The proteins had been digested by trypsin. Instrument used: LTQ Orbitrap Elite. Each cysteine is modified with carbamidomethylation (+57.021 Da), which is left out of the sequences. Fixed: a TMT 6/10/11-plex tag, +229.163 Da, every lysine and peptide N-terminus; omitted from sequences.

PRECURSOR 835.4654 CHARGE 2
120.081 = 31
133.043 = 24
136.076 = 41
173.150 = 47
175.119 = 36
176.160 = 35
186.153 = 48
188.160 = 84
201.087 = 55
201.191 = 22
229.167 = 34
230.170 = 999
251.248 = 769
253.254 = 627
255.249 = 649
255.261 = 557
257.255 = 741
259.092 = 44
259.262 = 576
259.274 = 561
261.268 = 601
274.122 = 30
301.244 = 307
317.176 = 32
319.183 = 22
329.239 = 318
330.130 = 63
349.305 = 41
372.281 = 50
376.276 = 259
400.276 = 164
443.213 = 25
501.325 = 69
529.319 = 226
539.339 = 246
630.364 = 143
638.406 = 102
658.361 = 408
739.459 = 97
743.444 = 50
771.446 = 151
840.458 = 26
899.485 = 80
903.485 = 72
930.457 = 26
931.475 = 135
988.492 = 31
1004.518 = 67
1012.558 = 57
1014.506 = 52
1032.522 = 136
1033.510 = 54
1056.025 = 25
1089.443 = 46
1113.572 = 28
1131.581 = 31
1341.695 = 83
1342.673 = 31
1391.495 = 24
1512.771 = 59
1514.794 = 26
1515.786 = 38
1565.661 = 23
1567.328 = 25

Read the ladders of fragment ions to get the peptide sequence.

The uncharged mass of the precursor at m/z 835.4654 (2+) is 1668.916 Da.

The y ladder begins at 19.018 (water plus a proton) and is read from the C-terminus:
y1 376.276: +357.258 = K(+229.16)
y2 539.339: +163.063 = Y
y3 638.406: +99.067 = V
y4 739.459: +101.053 = T
y5 899.485: +160.026 = C(+57.02)
y(n) 1341.695: +442.210 = a gap (residues unknown)
Between the last y ion and the whole peptide (MH+): 328.23 = V with the terminal +229.16

Reading from the N-terminal end, the b series starts at a proton (1.007):
b1 329.239: +328.232 = V with the terminal +229.16
b2 400.276: +71.037 = A
b3 529.319: +129.043 = E
b4 658.361: +129.042 = E
b5 771.446: +113.085 = L/I
b6 931.475: +160.029 = C(+57.02)
b7 1032.522: +101.047 = T
b8 1131.581: +99.059 = V
What is left from the last b ion to MH+ less water: 520.33 = a gap (could be K(+229.16) + Y, in either order)

Assigned peptide VAEELCTVYK, theoretical mass 1668.916 Da. Caveat: nothing in these steps tells L from I.

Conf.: 99%
Fragment ions: 376.276 is y1 | 539.339 is y2 | 638.406 is y3 | 739.459 is y4 | 899.485 is y5 | 1341.695 is y9 | 329.239 is b1 | 400.276 is b2 | 529.319 is b3 | 658.361 is b4 | 771.446 is b5 | 931.475 is b6 | 1032.522 is b7 | 1131.581 is b8 | 1014.506 is b7-18 | 1113.572 is b8-18 | 301.244 is a1 | 372.281 is a2 | 501.325 is a3 | 630.364 is a4 | 903.485 is a6 | 330.130 is internal-AEE | 443.213 is internal-AEEL | 133.043 is immonium C(cam) | 136.076 is immonium Y | 230.170 is cleaved tag